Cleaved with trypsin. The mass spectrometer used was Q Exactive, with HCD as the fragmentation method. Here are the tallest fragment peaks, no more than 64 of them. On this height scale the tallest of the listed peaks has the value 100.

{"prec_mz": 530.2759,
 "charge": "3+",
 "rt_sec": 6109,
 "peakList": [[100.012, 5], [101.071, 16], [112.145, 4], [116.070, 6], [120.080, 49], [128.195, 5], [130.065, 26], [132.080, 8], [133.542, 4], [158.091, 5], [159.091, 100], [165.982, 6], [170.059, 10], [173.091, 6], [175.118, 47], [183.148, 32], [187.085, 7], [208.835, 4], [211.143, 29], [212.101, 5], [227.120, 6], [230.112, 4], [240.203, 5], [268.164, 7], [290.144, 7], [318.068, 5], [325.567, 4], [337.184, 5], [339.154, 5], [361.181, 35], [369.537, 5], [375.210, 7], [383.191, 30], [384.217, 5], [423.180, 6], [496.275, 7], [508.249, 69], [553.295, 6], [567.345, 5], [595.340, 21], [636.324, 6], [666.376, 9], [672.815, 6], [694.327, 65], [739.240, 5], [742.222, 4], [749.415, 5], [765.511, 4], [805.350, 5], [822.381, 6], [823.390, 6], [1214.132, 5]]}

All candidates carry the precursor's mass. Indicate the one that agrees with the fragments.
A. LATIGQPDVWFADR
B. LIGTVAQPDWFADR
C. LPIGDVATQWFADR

C fits best.

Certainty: 0.99
Peaks accounted for: 101.071 = immonium Q, 120.080 = immonium F, 158.091 = y1-NH3, 159.091 = immonium W, 173.091 = int(AT), 175.118 = y1, 183.148 = a2, 211.143 = b2, 212.101 = int(TQ-H2O), 230.112 = int(TQ), 268.164 = int(PIG), 290.144 = y2, 339.154 = y5-NH3^2+, 361.181 = y3, 383.191 = int(PIGD), 496.275 = b5, 508.249 = y4, 553.295 = int(PIGDVA), 567.345 = a6, 595.340 = b6, 666.376 = b7, 694.327 = y5, 749.415 = b8-H2O, 822.381 = y6, 823.390 = y6 isotope